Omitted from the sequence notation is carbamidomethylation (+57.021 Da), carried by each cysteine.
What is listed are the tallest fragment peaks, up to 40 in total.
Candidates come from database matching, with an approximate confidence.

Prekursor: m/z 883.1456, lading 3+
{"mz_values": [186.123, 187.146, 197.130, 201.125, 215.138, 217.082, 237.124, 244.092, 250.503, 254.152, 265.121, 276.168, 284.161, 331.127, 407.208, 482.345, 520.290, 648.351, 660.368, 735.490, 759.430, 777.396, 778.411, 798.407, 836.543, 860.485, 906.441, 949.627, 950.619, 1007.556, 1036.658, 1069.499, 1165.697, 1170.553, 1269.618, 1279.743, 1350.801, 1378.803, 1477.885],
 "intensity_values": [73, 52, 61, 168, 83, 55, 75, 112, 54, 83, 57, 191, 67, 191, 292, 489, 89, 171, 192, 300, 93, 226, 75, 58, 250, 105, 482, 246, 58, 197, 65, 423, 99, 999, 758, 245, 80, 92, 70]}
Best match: VRLLPGVTLSENVVTYEEQIMTR, probability 0.99
Mods: none
Molecular formula: C116H195N31O37S
Monoisotopic mass: 2646.4051 Da
Bond coverage: 16 of 22
Measured neutral mass: 2646.415 Da
Order taken from the database: V1-L4, P5-V7, T22-R23
Interpreted peaks: 276.17 y(2); 407.21 y(3); 520.29 y(4); 648.35 y(5); 777.40 y(6); 906.44 y(7); 1069.50 y(8); 1170.55 y(9); 1269.62 y(10); 482.35 b(4); 735.49 b(7); 836.54 b(8); 949.63 b(9); 1036.66 b(10); 1165.70 b(11); 1279.74 b(12); 1378.80 b(13); 1477.89 b(14); 187.15 int. TL-CO; 197.13 int. TL-H2O; 201.13 int. VT; 215.14 int. TL; 217.08 int. SE; 237.12 int. TY-CO; 244.09 int. EN; 254.15 int. PGV; 265.12 int. TY; 331.13 int. SEN

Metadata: Sampled organism(s): Microbacterium sp. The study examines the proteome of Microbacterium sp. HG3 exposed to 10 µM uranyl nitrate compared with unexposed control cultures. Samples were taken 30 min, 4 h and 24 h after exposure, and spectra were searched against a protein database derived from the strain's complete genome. Recorded for this sample: strain: HG3. Protease: trypsin. Measured on Q Exactive HF.